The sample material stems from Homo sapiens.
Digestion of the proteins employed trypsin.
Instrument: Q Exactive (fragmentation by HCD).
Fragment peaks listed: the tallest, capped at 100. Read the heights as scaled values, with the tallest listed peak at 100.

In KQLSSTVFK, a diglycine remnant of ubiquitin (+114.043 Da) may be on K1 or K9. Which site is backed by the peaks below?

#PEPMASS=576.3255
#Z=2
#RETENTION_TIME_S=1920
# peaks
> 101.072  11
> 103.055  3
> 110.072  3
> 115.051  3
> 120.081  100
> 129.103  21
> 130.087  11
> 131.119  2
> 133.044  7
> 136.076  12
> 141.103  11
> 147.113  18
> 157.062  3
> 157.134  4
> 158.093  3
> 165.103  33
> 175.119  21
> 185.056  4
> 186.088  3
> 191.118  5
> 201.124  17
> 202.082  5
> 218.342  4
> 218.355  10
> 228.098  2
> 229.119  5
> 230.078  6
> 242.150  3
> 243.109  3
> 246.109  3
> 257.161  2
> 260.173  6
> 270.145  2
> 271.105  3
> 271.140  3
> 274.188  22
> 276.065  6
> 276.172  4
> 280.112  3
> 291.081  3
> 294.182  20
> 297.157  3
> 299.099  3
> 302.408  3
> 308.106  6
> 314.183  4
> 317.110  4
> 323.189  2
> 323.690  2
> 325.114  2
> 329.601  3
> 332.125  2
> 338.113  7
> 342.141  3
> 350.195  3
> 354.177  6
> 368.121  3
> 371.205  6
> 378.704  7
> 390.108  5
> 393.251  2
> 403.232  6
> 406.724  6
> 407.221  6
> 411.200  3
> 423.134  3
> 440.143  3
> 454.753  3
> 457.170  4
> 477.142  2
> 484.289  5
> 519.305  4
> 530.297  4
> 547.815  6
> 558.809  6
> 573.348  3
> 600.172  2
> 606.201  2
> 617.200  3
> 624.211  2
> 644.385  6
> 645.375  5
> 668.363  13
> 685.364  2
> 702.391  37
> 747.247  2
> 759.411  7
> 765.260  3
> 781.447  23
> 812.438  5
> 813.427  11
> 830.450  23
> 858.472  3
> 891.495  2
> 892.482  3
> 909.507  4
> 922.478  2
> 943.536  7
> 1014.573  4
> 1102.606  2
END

There is a fit between y1 at 147.113, y2 at 294.182 and y7 at 781.447 and K1, and none between y1 at 147.113, y2 at 294.182 and y7 at 781.447 and K9. The modification is placed on K1, which gives K[GG]QLSSTVFK.

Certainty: 0.99
Assigned peaks: 101.072 = imm(Q); 120.081 = imm(F); 129.103 = y1-H2O; 130.087 = y1-NH3; 147.113 = y1; 276.172 = y2-H2O; 294.182 = y2; 354.177 = b2-NH3; 371.205 = b2; 393.251 = y3; 484.289 = b3; 668.363 = y6; 781.447 = y7; 858.472 = b7; 891.495 = y8-H2O; 892.482 = y8-NH3; 909.507 = y8